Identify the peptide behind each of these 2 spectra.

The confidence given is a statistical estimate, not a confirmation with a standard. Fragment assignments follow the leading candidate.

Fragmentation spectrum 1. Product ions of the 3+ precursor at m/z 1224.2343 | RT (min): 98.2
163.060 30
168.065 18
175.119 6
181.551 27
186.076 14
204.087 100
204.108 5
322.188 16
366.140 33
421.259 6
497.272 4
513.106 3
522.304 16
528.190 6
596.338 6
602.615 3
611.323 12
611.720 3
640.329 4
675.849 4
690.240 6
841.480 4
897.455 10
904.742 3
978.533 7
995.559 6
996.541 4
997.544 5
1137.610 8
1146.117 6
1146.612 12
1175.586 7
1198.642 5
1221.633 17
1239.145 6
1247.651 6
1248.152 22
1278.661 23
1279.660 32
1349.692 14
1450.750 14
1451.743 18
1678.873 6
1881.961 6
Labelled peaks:
168.065 → HexNAc-2H2O oxonium
175.119 → y1
186.076 → HexNAc-H2O oxonium
204.087 → HexNAc oxonium
322.188 → y2
366.140 → HexHexNAc oxonium
421.259 → y3
497.272 → b5-H2O
522.304 → y4
528.190 → Hex2HexNAc oxonium
596.338 → b6-H2O
611.323 → y10^2
841.480 → b8
897.455 → y7
995.559 → b10-H2O
996.541 → b10-NH3
997.544 → b10-NH3+i
1146.117 → Y0^2
1146.612 → Y0^2+i
1221.633 → y10
1247.651 → Y1^2
1248.152 → Y1^2+i
1278.661 → y11
1279.660 → y11+i
1349.692 → y12
1450.750 → y13
1451.743 → y13+i
Assignment: VSINTVN(+1378.48)LTAGPQVM(+15.99)EVTVFR isolated at M+1 90%
Theoretical neutral mass: 3668.6748 Da | Explained intensity: 76% | Species: Mus musculus | Neutral mass: 3669.681 Da (M+1 peak)

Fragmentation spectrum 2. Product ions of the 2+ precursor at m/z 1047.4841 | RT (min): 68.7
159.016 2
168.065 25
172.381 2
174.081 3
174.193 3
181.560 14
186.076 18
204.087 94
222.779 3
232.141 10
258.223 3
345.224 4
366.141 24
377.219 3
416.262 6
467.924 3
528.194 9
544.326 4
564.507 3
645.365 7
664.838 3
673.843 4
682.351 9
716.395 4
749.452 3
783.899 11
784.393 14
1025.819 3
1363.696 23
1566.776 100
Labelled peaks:
168.065 → HexNAc-2H2O oxonium
186.076 → HexNAc-H2O oxonium
204.087 → HexNAc oxonium
232.141 → y2
345.224 → y3
366.141 → HexHexNAc oxonium
416.262 → y4
528.194 → Hex2HexNAc oxonium
544.326 → y5
645.365 → y6
682.351 → Y0^2
716.395 → y7
783.899 → Y1^2
1363.696 → Y0
1566.776 → Y1
Assignment: ALGYEN(+730.26)ATQALGR 90%
Theoretical neutral mass: 2092.9536 Da | Explained intensity: 84% | Species: Mus musculus | Neutral mass: 2092.954 Da

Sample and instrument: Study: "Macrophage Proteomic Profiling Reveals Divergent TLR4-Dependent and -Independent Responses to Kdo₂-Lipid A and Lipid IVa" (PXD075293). Sample source (organism): Mus musculus. Immortalized mouse bone-marrow-derived macrophages were stimulated with hexa-acylated Kdo2-lipid A or tetra-acylated lipid IVa extracellularly, by transfection, or by Pam3CSK4 priming followed by transfection (non-canonical inflammasome stimulation), and profiled by label-free proteomics. These runs are a pilot comparing acyloxyacyl hydrolase (AOAH) knockout and wild-type macrophages under double stimulation with Kdo2-lipid A. For digestion, trypsin was used. Mass spectrometer LTQ Orbitrap Elite, fragmentation HCD.